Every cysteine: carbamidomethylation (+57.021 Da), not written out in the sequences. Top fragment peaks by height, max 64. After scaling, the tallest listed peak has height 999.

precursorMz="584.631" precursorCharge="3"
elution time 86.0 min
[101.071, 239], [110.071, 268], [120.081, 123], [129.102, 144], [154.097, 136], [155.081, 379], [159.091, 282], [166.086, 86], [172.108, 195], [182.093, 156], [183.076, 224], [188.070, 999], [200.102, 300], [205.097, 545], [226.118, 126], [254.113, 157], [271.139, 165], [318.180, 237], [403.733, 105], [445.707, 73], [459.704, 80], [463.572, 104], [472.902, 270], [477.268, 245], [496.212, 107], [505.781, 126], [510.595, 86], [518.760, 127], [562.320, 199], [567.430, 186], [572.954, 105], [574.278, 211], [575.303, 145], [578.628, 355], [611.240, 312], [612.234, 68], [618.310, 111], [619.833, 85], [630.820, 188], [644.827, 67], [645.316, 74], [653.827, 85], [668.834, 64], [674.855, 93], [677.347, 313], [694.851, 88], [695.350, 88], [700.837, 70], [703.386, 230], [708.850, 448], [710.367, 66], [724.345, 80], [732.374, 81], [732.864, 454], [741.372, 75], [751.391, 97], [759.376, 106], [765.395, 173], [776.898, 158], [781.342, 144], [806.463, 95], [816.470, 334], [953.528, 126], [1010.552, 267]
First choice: QAAQDDLGHLRTQLW (confidence 99%)
Mods: none | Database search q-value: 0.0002 | Source protein: Rab GTPase-binding effector protein 1 (RABEP1, Q15276) | Species: Homo sapiens | Order not fixed by the main ion series: Q1-A2, R11-T12
Assignments:
mz,ion
205.097,y1
318.180,y2
703.386,y5
816.470,y6
953.528,y7
477.268,y7(2+)
1010.552,y8
505.781,y8(2+)
562.320,y9(2+)
619.833,y10(2+)
677.347,y11(2+)
741.372,y12(2+)
776.898,y13(2+)
200.102,b2
271.139,b3
653.827,b12(2+)
668.834,y11-NH3(2+)
732.374,y12-H2O(2+)
732.864,y12-NH3(2+)
182.093,b2-H2O
183.076,b2-NH3
254.113,b3-NH3
496.212,b5-H2O
611.240,b6-H2O
781.342,b8-H2O
459.704,b9-H2O(2+)
644.827,b12-H2O(2+)
645.316,b12-NH3(2+)
708.850,b13-H2O(2+)
765.395,b14-H2O(2+)
101.071,a1
172.108,a2
578.628,prec-H2O(3+)
110.071,imm. H
159.091,imm. W

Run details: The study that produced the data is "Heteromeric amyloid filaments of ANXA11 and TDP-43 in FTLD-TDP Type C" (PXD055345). The sample under study is from Homo sapiens. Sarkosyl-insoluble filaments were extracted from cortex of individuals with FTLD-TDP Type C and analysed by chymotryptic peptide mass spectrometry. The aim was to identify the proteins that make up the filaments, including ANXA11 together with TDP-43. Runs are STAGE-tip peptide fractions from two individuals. Sample conditions: material: prefrontal cortex, sarkosyl-insoluble filament extract; clinical group: FTLD-TDP type C; extract: sarkosyl-insoluble, chymotrypsin digest; fraction: 4. Cleaved with chymotrypsin. Setup: Q Exactive Plus, HCD.